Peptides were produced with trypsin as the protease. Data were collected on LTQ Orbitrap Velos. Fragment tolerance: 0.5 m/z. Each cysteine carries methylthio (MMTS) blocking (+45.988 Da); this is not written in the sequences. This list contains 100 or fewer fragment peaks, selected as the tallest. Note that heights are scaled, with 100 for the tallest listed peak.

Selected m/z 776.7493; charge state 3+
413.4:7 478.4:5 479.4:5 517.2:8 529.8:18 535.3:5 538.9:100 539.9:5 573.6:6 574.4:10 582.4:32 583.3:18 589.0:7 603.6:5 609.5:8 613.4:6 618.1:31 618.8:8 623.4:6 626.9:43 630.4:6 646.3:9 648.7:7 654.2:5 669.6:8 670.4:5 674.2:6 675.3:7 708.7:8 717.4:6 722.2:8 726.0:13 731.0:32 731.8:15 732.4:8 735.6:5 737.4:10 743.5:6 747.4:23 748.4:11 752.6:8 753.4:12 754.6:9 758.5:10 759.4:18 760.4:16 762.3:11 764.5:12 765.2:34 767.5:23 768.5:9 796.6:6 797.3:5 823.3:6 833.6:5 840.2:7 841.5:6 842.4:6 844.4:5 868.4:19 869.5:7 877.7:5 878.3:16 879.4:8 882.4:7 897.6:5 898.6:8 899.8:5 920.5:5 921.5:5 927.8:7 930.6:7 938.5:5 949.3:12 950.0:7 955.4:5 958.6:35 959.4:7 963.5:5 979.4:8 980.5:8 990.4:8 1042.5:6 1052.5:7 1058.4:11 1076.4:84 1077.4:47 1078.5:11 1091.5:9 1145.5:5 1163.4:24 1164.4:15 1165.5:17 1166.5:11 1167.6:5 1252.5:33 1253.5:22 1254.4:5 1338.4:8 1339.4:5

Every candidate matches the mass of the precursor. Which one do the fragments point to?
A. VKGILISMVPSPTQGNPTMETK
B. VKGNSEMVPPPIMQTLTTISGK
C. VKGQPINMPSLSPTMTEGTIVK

Final answer: C, VKGQPINMPSLSPTMTEGTIVK. The b and y ion matches total 7 for A, 5 for B and 26 for C.

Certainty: near certain, 99%
Assignments:
517.2 y5
538.9 y10^2
574.4 b11-18^2
582.4 y11^2
623.4 b6
626.9 b12^2
646.3 y6
675.3 b13^2
726.0 b14^2
731.0 y14^2
737.4 b7
747.4 y7
748.4 y7 M+1
868.4 b8
869.5 b8 M+1
878.3 y8
879.4 y8 M+1
958.6 y18^2
979.4 y9
1052.5 b10
1058.4 y10-18
1076.4 y10
1077.4 y10 M+1
1091.5 b21^2
1163.4 y11
1164.4 y11 M+1
1165.5 b11
1166.5 b11 M+1
1252.5 b12
1253.5 b12 M+1